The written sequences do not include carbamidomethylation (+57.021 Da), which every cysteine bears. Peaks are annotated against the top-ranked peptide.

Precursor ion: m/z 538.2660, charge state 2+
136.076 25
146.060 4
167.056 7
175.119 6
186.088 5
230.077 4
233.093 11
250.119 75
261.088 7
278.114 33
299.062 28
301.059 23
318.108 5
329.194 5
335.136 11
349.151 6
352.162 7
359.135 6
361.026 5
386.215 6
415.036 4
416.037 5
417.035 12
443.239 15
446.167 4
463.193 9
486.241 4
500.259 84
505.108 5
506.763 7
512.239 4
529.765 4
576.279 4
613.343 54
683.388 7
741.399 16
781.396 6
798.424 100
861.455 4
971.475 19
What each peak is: 175.12 -> y1, 329.19 -> y3, 386.22 -> y4, 443.24 -> y5, 500.26 -> y6, 613.34 -> y7, 741.40 -> y8, 798.42 -> y9, 278.11 -> b2, 335.14 -> b3, 463.19 -> b4, 576.28 -> b5, 781.40 -> y9-NH3, 261.09 -> b2-NH3, 318.11 -> b3-NH3, 446.17 -> b4-NH3, 250.12 -> a2, 186.09 -> internal-GQ, 349.15 -> internal-YGQ, 136.08 -> immonium Y
ID: NYGQLGGGPGR
Confidence: 0.99
Mods: none; Calculated mass: 1074.5207 Da; Error: -3.0 ppm; Taxon: Homo sapiens; Measured neutral mass: 1074.517 Da; Order not fixed by the main ion series: N1-Y2, P9-G10

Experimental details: This one is from Homo sapiens. Digest: trypsin. Fragmentation | HCD.